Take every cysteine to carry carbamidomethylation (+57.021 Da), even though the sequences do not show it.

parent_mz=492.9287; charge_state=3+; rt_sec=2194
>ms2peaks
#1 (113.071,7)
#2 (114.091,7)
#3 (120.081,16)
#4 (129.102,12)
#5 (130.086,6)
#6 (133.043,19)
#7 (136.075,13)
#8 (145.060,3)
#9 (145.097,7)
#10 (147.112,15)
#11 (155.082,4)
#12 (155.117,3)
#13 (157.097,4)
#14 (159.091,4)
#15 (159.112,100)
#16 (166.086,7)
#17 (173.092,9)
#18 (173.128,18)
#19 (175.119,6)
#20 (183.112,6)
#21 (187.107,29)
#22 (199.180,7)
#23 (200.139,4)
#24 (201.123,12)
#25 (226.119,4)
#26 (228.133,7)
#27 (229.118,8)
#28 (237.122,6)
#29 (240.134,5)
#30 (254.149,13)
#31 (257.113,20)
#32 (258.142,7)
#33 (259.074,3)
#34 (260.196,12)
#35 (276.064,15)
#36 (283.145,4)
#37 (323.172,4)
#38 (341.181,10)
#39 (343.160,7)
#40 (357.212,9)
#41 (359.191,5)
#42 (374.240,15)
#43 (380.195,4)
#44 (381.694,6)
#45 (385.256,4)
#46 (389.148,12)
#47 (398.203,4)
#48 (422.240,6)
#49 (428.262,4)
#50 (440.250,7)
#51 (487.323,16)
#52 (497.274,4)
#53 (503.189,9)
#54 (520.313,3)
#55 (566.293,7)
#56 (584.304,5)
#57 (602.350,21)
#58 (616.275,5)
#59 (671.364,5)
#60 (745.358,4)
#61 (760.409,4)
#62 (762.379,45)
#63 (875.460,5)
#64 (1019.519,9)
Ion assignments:
147.112 → y1
260.196 → y2
374.240 → y3
487.323 → y4
602.350 → y5
762.379 → y6
381.694 → y6^2
875.460 → y7
1019.519 → y9
187.107 → b2
258.142 → b3
359.191 → b4
129.102 → y1-18
130.086 → y1-17
357.212 → y3-17
745.358 → y6-17
240.134 → b3-18
341.181 → b4-18
440.250 → b5-18
497.274 → b6-18
584.304 → b7-18
159.112 → a2
145.060 → int(GS)
145.097 → int(AT-28)
155.082 → int(AT-18)
157.097 → int(VG)
173.092 → int(AT)
173.128 → int(TV-28)
183.112 → int(TV-18)
200.139 → int(LN-28)
201.123 → int(TV)
228.133 → int(LN)
229.118 → int(DL)
276.064 → int(CD)
343.160 → int(DLN)
389.148 → int(ICD)
503.189 → int(CDLN)
133.043 → imm. C(cam)
Peptide: SVATVGSICDLNLK (prob. 99%)
Modifications: only the fixed ones; Calculated mass: 1475.7654 Da; Precursor mass error: -0.7 ppm; Explained intensity: 74%; From protein: Filamin-B (FLNB, O75369); Position in protein: 2107-2120

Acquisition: Sample: Homo sapiens. Conditions of this sample: run type: fraction series; strain: HCCLM3; material: cells; health: hepatocellular carcinoma; method: Q Exactive, data-dependent LC-MS/MS. Fragmentation was done with HCD.